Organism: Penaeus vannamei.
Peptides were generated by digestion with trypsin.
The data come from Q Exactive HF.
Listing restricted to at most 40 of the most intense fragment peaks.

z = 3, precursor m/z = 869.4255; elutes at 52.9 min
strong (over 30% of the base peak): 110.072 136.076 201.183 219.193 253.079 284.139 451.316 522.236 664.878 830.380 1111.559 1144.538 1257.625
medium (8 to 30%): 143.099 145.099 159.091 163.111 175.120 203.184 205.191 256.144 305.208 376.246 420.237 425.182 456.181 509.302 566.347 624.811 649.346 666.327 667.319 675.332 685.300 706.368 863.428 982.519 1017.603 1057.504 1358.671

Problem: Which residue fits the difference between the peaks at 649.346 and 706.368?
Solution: The step is 57.022; glycine (G) has residue mass 57.021 and matches it.

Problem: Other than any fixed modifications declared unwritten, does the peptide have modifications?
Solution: Yes. The peptide carries the following: an iTRAQ 8-plex tag on the N-terminus.

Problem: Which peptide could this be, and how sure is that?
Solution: (itraq8)-ATGDGYLEHTLSNIYNSAYGR 99%

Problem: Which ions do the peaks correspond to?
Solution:
110.072,imm. H
136.076,imm. Y
175.120,y1
376.246,b1
624.811,b9++
649.346,b4
666.327,b10-H2O++
667.319,y6
675.332,b10++
706.368,b5
830.380,y7
863.428,parent-H2O+++
982.519,b7
1057.504,y9
1111.559,b8
1144.538,y10
1257.625,y11
1358.671,y12

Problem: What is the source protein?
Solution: Protein containing Polysaccharide lyase family 8, central (C7M84_023749, A0A3R7QLT7), residues 233 to 253.